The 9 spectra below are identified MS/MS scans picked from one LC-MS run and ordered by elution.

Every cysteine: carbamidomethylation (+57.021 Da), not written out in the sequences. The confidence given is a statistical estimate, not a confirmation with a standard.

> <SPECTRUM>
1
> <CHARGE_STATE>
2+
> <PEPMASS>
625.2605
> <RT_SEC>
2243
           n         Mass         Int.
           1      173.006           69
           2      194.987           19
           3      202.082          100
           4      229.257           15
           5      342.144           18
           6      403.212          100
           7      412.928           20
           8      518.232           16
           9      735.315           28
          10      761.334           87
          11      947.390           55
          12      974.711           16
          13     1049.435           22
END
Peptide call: SNTGEGGEDPMR - very likely
PTMs: none
Calculated mass: 1248.5041 Da
Error: +1.9 ppm
Precursor neutral mass: 1248.506 Da
Marked peaks: 202.082 [b2], 403.212 [y3], 947.390 [y9], 342.144 [b4-H2O]

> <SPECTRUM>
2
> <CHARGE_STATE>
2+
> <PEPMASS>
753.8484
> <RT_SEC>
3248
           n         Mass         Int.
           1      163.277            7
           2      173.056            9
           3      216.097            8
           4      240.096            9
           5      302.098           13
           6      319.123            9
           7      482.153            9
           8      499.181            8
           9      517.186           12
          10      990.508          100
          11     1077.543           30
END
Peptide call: DGEQSPGATLTSSEK - very likely
PTMs: none
Calculated mass: 1505.6845 Da
Error: -1.5 ppm
Precursor neutral mass: 1505.682 Da
Marked peaks: 990.508 [y10], 1077.543 [y11], 302.098 [b3], 517.186 [b5], 173.056 [b2], 499.181 [b5-H2O], 216.097 [int QS]

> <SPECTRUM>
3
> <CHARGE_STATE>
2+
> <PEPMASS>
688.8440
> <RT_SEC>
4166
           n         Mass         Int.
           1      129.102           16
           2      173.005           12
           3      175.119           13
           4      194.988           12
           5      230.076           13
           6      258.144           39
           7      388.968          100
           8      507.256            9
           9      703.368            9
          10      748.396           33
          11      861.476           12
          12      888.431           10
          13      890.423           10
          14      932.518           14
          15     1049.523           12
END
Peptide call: DNSQAILQSASSR - near certain
PTMs: none
Calculated mass: 1375.6692 Da
Error: +3.1 ppm
Precursor neutral mass: 1375.673 Da
Marked peaks: 748.396 [y7], 932.518 [y9], 230.076 [b2], 175.119 [y1], 861.476 [y8], 507.256 [y5]

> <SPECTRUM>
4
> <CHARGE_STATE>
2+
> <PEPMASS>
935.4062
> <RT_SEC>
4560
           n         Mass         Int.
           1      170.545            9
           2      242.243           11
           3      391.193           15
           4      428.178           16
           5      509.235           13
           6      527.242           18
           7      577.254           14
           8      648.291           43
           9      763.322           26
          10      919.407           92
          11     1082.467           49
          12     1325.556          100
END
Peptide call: GETGTVNEYGVDAADESR - very likely
PTMs: none
Calculated mass: 1868.8024 Da
Error: -2.4 ppm
Precursor neutral mass: 1868.798 Da
Marked peaks: 1325.556 [y12], 919.407 [y9], 1082.467 [y10], 648.291 [y6], 763.322 [y7], 527.242 [b6-H2O], 428.178 [b5-H2O], 391.193 [y3], 577.254 [y5]

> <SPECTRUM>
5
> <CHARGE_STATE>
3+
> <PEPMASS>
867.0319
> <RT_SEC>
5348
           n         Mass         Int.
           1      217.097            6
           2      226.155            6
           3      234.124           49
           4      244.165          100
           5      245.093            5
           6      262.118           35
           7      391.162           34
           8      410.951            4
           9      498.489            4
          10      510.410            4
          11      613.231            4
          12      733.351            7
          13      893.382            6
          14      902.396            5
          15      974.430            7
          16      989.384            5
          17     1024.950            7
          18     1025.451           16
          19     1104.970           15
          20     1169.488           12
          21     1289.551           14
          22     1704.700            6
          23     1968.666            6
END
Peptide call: NFECTSGDGVNSVTTHCPNYDPK - very likely
PTMs: only the fixed ones
Calculated mass: 2598.0751 Da
Error: -0.5 ppm
Precursor neutral mass: 2598.074 Da
Marked peaks: 244.165 [y2], 234.124 [a2], 262.118 [b2], 391.162 [b3], 1025.451 [y19++ isotope], 1104.970 [y20++], 1169.488 [y21++], 1024.950 [y19++], 974.430 [y18++], 733.351 [y6], 226.155 [y2-H2O], 893.382 [y7], 245.093 [b2-NH3], 902.396 [y16++]

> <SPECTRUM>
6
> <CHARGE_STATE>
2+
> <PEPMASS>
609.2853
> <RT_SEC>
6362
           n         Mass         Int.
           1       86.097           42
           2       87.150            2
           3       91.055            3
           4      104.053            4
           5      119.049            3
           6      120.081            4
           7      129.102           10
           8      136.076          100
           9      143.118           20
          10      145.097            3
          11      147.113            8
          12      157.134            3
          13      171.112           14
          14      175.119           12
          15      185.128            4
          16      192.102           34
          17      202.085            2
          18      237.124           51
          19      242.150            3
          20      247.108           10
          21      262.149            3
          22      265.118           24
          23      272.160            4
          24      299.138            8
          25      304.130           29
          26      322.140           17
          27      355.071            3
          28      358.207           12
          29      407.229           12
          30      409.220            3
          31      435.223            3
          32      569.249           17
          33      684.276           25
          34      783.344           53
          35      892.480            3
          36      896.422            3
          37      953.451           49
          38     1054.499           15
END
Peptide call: YTGIVDCFSR - near certain
PTMs: only the fixed ones
Calculated mass: 1216.5547 Da
Error: +1.1 ppm
Precursor neutral mass: 1216.556 Da
Marked peaks: 136.076 [immonium Y], 783.344 [y6], 237.124 [a2], 953.451 [y8], 86.097 [immonium L/I], 304.130 [b3-H2O], 684.276 [y5], 265.118 [b2], 143.118 [int GI-CO], 569.249 [y4], 322.140 [b3], 1054.499 [y9], 171.112 [int GI], 407.229 [a4], 175.119 [y1], 247.108 [b2-H2O], 272.160 [int TGI], 120.081 [immonium F], 409.220 [y3], 896.422 [y7], 262.149 [y2], 435.223 [b4]

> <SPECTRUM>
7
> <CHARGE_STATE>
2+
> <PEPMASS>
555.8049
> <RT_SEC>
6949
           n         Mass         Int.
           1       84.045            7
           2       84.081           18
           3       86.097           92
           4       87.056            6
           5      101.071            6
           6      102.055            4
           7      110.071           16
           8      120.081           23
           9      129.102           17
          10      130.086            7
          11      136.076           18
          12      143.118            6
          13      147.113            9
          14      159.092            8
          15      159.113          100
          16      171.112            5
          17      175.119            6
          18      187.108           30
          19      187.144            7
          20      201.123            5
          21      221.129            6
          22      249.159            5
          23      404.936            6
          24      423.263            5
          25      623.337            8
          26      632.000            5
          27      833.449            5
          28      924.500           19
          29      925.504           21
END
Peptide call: SVSTIAEYIK - very likely
PTMs: none
Calculated mass: 1109.5968 Da
Error: -1.4 ppm
Precursor neutral mass: 1109.595 Da
Marked peaks: 159.113 [a2], 86.097 [immonium L/I], 187.108 [b2], 925.504 [y8 isotope], 924.500 [y8], 136.076 [immonium Y], 84.081 [immonium K-NH3], 129.102 [y1-H2O], 147.113 [y1], 623.337 [y5], 84.045 [immonium E-H2O], 130.086 [y1-NH3], 423.263 [y3], 102.055 [immonium E]

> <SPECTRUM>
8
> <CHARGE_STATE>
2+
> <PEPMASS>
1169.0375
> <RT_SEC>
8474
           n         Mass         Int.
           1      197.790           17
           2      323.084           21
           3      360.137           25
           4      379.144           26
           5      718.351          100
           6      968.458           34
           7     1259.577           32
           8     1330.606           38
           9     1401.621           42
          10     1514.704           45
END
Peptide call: FACAQSSAIAAGYASYPMDTVR - very likely
PTMs: only the fixed ones
Calculated mass: 2336.0566 Da
Error: +1.7 ppm
Precursor neutral mass: 2336.060 Da
Marked peaks: 718.351 [y6], 1514.704 [y14], 1401.621 [y13], 1330.606 [y12], 968.458 [y8], 1259.577 [y11], 379.144 [b3]

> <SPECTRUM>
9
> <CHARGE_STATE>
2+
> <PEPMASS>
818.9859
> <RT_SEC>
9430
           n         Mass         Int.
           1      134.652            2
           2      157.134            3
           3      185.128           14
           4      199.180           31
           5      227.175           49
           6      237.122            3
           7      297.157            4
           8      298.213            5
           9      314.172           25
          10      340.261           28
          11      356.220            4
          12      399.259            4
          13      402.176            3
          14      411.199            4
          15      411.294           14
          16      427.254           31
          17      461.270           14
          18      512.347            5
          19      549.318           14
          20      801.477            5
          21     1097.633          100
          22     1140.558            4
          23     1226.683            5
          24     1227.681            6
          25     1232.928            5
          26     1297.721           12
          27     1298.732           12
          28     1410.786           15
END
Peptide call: IILAEPGAANLIGSGIK - very likely
PTMs: none
Calculated mass: 1635.9560 Da
Error: +0.8 ppm
Precursor neutral mass: 1635.957 Da
Marked peaks: 1097.633 [y12], 227.175 [b2], 427.254 [int ILAE], 199.180 [a2], 340.261 [b3], 314.172 [int LAE], 1410.786 [y15], 411.294 [b4], 549.318 [y12++], 185.128 [int LA], 461.270 [y5], 1298.732 [y14 isotope], 1297.721 [y14], 1227.681 [y13 isotope], 801.477 [y8], 298.213 [int ILA], 1226.683 [y13], 297.157 [int PGAA], 411.199 [int PGAAN], 157.134 [int LA-CO]

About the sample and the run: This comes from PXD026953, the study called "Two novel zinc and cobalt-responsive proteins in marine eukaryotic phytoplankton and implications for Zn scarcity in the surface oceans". The study asks how marine diatoms respond at the proteome level to scarce zinc and cobalt, and identifies two Zn/Co responsive proteins (ZCRP-A and ZCRP-B). In this dataset, Thalassiosira pseudonana cultures grown with added zinc (no cobalt) or with a range of added cobalt (no zinc) were analysed by label-free global proteomics. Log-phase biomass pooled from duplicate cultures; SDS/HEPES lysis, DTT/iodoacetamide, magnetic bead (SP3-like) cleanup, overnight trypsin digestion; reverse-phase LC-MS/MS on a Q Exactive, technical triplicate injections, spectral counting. The digesting enzyme was trypsin. Spectra were acquired on Q Exactive.